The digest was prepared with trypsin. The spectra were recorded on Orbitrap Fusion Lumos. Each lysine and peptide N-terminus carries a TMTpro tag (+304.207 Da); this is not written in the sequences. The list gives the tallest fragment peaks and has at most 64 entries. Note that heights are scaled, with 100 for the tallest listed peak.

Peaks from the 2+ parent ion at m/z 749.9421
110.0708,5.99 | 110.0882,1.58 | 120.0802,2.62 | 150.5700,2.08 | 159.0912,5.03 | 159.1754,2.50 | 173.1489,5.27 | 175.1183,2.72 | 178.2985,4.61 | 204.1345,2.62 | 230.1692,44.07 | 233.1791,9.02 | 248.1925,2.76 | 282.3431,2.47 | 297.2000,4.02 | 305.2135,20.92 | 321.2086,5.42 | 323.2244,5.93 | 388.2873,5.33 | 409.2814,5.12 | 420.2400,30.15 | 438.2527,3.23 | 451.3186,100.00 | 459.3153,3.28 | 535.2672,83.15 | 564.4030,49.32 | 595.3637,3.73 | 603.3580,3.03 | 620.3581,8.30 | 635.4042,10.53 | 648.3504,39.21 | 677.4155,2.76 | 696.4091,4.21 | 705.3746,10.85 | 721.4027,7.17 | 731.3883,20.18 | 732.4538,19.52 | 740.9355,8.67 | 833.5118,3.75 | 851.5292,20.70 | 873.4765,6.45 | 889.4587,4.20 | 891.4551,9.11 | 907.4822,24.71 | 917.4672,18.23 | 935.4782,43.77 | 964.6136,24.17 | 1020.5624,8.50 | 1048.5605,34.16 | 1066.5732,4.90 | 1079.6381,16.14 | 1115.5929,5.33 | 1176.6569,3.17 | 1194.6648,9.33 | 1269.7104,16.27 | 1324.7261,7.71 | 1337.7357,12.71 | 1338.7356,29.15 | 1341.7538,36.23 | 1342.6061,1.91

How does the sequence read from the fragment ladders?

The precursor, m/z 749.9421 with charge state 2+, has neutral mass 1497.870 Da.

y-ion ladder, read starting at the C-terminus, from H2O plus a proton (19.018):
y1 451.3186: +432.3008 = K(+304.21)
y2 564.4030: +113.0844 = L/I
y4 851.5292: +287.1262 = a gap that fits M + R, or T + W (order open)
y5 964.6136: +113.0844 = L/I
y6 1079.6381: +115.0245 = D
Last y ion to MH+: 419.24 = D with the terminal +304.21

Beginning at a proton (1.007), read the b ions from the N-terminus:
b1 420.2400: +419.2327 = D with the terminal +304.21
b2 535.2672: +115.0272 = D
b3 648.3504: +113.0832 = L/I
b5 935.4782: +287.1278 = a gap that fits M + R, or T + W (order open)
b6 1048.5605: +113.0823 = L/I
Gap from the last b ion to MH+ - H2O: 432.31 = K(+304.21)

These singly charged ions give only part of the sequence: DDL<gap 287.1278>LK. L stands for leucine or isoleucine, which have the same mass.

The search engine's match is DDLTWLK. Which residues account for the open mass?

Gap 287.1278 -> TW (287.127)
The whole peptide comes to 1497.869 Da, against 1497.870 measured.

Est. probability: 95%
Assignments:
- y1, 451.32
- b2, 535.27
- y2, 564.40
- b5, 935.48
- b3, 648.35
- b6, 1048.56
- b1, 420.24
- a5, 907.48
- y5, 964.61
- cleaved tag, 305.21
- y4, 851.53
- b4-H2O, 731.39
- b5-H2O, 917.47
- y6, 1079.64
- precursor-H2O++, 740.94
- a6, 1020.56
- a3, 620.36
- immonium W, 159.09
- y4-H2O, 833.51